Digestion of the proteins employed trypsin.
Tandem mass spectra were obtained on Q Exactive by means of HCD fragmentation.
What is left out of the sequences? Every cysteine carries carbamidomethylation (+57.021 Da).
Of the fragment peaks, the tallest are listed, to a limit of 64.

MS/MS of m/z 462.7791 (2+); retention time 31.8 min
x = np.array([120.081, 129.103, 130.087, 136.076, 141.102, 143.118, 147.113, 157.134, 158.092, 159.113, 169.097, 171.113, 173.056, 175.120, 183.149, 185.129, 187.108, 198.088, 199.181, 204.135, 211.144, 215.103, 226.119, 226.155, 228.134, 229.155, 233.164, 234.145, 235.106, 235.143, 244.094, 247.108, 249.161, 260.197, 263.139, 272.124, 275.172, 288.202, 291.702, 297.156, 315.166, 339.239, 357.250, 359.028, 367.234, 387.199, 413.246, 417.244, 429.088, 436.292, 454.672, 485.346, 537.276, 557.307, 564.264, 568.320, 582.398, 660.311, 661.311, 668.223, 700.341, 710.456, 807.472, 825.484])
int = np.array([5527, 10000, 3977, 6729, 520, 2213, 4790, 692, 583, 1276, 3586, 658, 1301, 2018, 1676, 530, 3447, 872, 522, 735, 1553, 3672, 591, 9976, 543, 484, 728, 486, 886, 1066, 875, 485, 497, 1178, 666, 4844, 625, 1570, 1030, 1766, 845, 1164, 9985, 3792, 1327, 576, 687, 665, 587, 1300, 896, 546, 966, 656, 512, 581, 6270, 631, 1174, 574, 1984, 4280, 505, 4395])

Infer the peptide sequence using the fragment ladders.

The precursor has m/z 462.7791 and charge 2+, which gives a neutral mass of 923.544 Da.

Starting from water plus a proton (19.018), the y series reads from the C-terminus:
y1 147.113: +128.095 = K
y2 260.197: +113.084 = L/I
y3 357.250: +97.053 = P
y4 485.346: +128.096 = K
y5 582.398: +97.052 = P
y(n) 710.456: +128.058 = perhaps Q, or A + G (order unknown)
y(n) 825.484: +115.028 = D
From the final y ion to the whole peptide (MH+): 99.07 = V

b ladder, read from the N-terminal end, beginning with a proton (1.007):
b2 215.103: +214.096 = perhaps D + V (order unknown)
b3 272.124: +57.021 = G

The complement of y 582.398 lies 71.04 from b 272.124: A

It matches VDGAPKPLK, which is 923.544 Da by calculation. The ladders do not distinguish L from I.

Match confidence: 99%
Explained peaks: y1-18 = 129.103, y1-17 = 130.087, y1 = 147.113, a2 = 187.108, b2 = 215.103, internal-GAP = 226.119, internal-DGA = 244.094, y2 = 260.197, b3 = 272.124, y5^2+ = 291.702, y3-18 = 339.239, y3 = 357.250, y8^2+ = 413.246, internal-PKPL = 436.292, y4 = 485.346, y5 = 582.398, y7 = 710.456, y8-18 = 807.472, y8 = 825.484